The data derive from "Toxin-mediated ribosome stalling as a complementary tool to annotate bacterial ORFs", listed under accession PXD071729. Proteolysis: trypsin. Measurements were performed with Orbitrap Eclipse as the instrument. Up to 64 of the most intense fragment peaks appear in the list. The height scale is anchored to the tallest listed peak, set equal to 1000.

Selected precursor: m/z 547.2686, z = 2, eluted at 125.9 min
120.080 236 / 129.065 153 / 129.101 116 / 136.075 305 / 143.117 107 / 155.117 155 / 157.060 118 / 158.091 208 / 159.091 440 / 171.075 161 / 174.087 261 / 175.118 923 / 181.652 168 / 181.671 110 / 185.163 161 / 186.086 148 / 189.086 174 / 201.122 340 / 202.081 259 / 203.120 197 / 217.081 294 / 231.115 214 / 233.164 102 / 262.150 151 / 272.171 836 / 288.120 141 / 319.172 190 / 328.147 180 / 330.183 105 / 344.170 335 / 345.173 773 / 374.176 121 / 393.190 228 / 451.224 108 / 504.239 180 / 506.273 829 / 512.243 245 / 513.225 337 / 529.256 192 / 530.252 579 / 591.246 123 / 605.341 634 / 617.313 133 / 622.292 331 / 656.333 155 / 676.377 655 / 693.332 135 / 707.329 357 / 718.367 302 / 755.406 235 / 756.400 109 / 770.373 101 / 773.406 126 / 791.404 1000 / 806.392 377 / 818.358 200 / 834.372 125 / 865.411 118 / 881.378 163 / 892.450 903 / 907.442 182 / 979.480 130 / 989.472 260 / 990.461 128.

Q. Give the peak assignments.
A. {"y1 +R": 175.118, "y2 +S": 262.150, "y3 +M": 393.190, "y4 +L": 506.273, "y5 +V": 605.341, "y6 +A": 676.377, "y7 +D": 791.404, "y8 +T": 892.450, "y9 +S": 979.480, "b2 +NS": 202.081, "y1-NH3": 158.091, "y6-NH3++": 330.183, "a2": 174.087, "internal TDA": 288.120}

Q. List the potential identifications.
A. NSTDAVLMSR, probability 0.99

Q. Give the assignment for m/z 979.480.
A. Assignment for m/z 979.480: y9, i.e. the last 9 residues (STDAVLMSR), charge 1+.

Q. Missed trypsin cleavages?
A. None present.

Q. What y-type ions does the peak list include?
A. y1, y2, y3, y4, y5, y6, y7, y8 and y9.